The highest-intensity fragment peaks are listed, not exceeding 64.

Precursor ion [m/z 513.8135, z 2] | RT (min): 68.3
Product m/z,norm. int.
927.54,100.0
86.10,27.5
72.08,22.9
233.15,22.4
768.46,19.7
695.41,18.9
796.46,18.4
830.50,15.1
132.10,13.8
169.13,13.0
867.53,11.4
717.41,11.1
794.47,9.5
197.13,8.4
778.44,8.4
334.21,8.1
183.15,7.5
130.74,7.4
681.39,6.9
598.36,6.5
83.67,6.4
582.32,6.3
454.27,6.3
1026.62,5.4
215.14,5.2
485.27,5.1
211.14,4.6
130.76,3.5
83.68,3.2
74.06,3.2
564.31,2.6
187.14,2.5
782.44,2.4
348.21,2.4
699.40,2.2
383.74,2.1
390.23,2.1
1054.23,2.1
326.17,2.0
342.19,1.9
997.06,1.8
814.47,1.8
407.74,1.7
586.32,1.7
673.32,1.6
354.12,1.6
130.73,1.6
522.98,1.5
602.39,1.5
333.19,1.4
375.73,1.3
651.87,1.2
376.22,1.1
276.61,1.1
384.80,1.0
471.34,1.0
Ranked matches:
- VPLDKQITI (0.99)
Mass error: +0.3 ppm | Matched intensity: 71% | Cleavages seen: 7 of 8 | From protein: Guanine nucleotide-binding protein-like 3 (GNL3, Q9BVP2) | Location: 295-303 | Species: Homo sapiens | Residues the ladder does not order: K5-Q6
Annotated peaks: 132.10 y1, 233.15 y2, 602.39 y5, 717.41 y6, 830.50 y7, 927.54 y8, 197.13 b2, 681.39 b6, 794.47 b7, 215.14 y2-H2O, 699.40 y6-H2O, 169.13 a2, 1026.62 precursor, 183.15 internal-PL-CO, 211.14 internal-PL, 326.17 internal-PLD, 454.27 internal-PLDK, 485.27 internal-LDKQ, 582.32 internal-PLDKQ, 695.41 internal-PLDKQI, 72.08 imm V, 74.06 imm T, 86.10 imm L/I

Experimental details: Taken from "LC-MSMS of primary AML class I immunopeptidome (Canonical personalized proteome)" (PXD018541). Sample organism: Homo sapiens. Sample conditions: material: leukemic blasts; clinical group: acute myeloid leukemia; extract: MHC class I peptides. The peptides under study were measured in the absence of a protease digestion step. Spectra were acquired on Q Exactive HF.